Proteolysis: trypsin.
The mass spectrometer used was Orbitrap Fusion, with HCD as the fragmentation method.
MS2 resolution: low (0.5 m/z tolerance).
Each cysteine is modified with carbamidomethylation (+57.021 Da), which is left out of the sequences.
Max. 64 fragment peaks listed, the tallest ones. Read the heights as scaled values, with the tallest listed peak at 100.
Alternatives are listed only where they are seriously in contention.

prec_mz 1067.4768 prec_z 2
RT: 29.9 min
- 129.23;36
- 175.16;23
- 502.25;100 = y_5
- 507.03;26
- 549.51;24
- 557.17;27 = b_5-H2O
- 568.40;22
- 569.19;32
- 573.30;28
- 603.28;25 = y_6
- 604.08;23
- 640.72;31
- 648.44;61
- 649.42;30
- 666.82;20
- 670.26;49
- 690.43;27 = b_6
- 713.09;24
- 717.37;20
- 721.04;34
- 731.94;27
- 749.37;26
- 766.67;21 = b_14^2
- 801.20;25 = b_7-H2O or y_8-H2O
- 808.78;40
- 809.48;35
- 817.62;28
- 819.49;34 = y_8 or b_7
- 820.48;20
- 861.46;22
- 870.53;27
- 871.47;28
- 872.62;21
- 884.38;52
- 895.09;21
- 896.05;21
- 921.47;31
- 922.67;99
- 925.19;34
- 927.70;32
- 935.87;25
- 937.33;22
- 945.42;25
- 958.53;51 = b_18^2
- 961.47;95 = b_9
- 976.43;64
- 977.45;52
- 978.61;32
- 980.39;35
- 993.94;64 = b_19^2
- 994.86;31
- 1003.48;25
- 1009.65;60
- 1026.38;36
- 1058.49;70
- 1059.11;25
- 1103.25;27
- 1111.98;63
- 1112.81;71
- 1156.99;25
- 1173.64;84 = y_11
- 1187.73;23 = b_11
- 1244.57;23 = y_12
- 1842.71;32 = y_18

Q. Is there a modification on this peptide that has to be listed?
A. No modification to report.

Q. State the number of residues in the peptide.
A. A total of 20 residues.

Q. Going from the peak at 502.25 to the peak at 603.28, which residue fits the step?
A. Gap of 101.03 observed, consistent with residue mass 101.05 for threonine (T).

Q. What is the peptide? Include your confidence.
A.
1. YKGPEDEAAPEKTDTPDAAE - confident, 98%

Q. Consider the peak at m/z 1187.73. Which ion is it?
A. For m/z 1187.73, the assignment is b_11: the first 11 residues (YKGPEDEAAPE), charge 1+.

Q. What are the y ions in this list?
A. y5, y6, y11, y12 and y18.

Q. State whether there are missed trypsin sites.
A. 2, after K2 and K12.